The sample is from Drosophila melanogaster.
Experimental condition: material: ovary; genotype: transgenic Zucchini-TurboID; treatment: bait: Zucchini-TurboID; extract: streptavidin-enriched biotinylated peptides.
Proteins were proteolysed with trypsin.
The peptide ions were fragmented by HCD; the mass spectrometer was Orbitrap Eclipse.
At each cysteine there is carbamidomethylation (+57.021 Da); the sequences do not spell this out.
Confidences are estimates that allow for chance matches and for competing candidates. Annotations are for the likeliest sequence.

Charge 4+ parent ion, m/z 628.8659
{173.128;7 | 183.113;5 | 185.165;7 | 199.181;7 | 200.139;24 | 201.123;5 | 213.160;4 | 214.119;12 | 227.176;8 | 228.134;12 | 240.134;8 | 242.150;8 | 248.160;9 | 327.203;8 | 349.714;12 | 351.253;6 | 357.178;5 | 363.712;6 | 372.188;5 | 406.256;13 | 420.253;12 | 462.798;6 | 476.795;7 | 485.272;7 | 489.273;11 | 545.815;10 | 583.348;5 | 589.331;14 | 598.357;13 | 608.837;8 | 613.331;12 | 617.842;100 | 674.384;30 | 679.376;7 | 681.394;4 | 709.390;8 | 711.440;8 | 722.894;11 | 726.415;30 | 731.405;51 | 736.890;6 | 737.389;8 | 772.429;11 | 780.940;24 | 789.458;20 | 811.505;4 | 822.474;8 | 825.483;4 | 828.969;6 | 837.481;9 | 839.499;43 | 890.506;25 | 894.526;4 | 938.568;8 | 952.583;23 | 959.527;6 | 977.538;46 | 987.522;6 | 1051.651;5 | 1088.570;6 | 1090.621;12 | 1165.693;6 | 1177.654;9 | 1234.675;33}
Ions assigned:
248.16: y2+
789.46: y8+
890.51: y9+
977.54: y10+
489.27: y10++
1090.62: y11+
545.82: y11++
1177.65: y12+
589.33: y12++
1234.68: y13+
617.84: y13++
674.38: y14++
731.41: y15++
780.94: y16++
837.48: y17++
242.15: b2+
613.33: b5+
726.42: b6+
363.71: b6++
839.50: b7+
420.25: b7++
952.58: b8+
476.80: b8++
1051.65: b9+
1165.69: b10+
583.35: b10++
772.43: y8-NH3+
959.53: y10-H2O+
608.84: y13-H2O++
722.89: y15-NH3++
828.97: y17-NH3++
709.39: b6-NH3+
822.47: b7-NH3+
811.51: a7+
173.13: SL-CO internal
183.11: SL-H2O internal
185.17: LV-CO internal
199.18: IL-CO internal
200.14: NI-CO internal
201.12: SL internal
213.16: LV internal
214.12: VN internal
227.18: IL internal
228.13: NI internal
327.20: LVN internal
357.18: NEI internal
372.19: KNE internal
485.27: KNEI internal
Candidate: LQKNEILLVNIGSLSTGGRISATK
Assignment confidence: secure
Chemical formula: C109H194N32O35
Calculated mass: 2511.4384 Da
Mass error: -1.6 ppm
Source protein: Eukaryotic translation initiation factor 2 subunit 3 (eIF2gamma, Q24208)